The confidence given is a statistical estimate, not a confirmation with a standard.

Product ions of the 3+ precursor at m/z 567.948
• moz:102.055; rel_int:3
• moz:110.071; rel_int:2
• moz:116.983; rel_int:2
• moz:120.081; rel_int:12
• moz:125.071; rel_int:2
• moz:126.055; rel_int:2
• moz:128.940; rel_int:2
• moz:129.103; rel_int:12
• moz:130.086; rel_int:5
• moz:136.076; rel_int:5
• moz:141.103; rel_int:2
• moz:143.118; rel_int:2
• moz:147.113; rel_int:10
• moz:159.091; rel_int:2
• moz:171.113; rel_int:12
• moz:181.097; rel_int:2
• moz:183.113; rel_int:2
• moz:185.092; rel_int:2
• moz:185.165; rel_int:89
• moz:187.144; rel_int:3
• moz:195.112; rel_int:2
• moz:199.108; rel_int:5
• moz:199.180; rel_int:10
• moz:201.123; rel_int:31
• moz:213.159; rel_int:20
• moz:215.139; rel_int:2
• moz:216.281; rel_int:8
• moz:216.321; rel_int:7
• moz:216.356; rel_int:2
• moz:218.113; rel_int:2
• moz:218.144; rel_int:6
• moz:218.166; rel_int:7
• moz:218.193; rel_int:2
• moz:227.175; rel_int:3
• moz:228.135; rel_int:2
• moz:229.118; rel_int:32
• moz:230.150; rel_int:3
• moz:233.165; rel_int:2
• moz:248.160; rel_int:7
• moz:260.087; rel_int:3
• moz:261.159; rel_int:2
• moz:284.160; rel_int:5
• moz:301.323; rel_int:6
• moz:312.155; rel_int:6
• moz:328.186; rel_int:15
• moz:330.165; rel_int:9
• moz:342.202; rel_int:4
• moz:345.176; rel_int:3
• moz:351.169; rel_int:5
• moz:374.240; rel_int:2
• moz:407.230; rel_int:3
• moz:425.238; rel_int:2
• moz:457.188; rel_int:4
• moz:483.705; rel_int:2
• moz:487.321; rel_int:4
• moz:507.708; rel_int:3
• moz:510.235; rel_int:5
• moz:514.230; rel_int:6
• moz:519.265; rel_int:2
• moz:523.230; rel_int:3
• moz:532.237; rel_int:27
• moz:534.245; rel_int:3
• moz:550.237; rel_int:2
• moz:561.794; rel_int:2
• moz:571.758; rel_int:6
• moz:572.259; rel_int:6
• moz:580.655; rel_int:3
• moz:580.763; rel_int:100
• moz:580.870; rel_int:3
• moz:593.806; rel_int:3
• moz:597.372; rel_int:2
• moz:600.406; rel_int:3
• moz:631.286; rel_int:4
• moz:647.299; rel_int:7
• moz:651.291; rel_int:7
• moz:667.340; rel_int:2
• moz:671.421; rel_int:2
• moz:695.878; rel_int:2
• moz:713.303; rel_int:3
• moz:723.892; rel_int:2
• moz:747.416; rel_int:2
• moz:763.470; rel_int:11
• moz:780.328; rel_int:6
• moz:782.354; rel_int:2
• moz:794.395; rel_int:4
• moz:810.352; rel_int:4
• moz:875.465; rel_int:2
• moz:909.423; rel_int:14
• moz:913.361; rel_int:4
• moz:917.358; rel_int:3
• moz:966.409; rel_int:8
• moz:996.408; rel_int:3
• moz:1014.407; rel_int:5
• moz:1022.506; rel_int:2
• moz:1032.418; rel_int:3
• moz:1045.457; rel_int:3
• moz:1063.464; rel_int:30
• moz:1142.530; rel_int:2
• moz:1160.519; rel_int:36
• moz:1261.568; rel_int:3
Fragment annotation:
ion	m/z
y1	147.113
y2	248.160
y3	351.169
y4	514.230
y5	651.291
y6	780.328
y7	966.409
y7^2+	483.705
y8	1063.464
y8^2+	532.237
y9	1160.519
y9^2+	580.763
y10	1261.568
y10^2+	631.286
b2	213.159
b3	328.186
y1-H2O	129.103
y1-NH3	130.086
y2-H2O	230.150
y8-H2O	1045.457
y8-H2O^2+	523.230
y9-H2O^2+	571.758
a2	185.165
int. TP-CO	171.113
int. TP-H2O	181.097
int. LT-CO	187.144
int. PP	195.112
int. TP	199.108
int. ID-CO	201.123
int. LT	215.139
int. ID	229.118
int. DLT-H2O	312.155
int. DLT	330.165
int. IDL	342.202
int. PPWE	510.235
int. PWEH	550.237
int. PWEHY	713.303
int. PPWEHY	810.352
immonium E	102.055
immonium H	110.071
immonium Y	136.076
immonium W	159.091
y9-H2O^2+ iso1	572.259
Candidate peptides:
#1 VIDLTPPWEHYCTK: almost certain
Modifications: none
Backbone bonds with an ion: 12 of 13
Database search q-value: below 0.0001
Species: Mus musculus
Neutral mass: 1700.822 Da
Residues whose order the peaks leave open: V1-I2

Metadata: The sample material stems from Mus musculus. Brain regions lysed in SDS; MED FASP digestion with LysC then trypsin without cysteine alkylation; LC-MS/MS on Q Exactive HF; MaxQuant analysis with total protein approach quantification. Cleaved with trypsin. The instrument was Q Exactive HF, and the fragmentation method was HCD.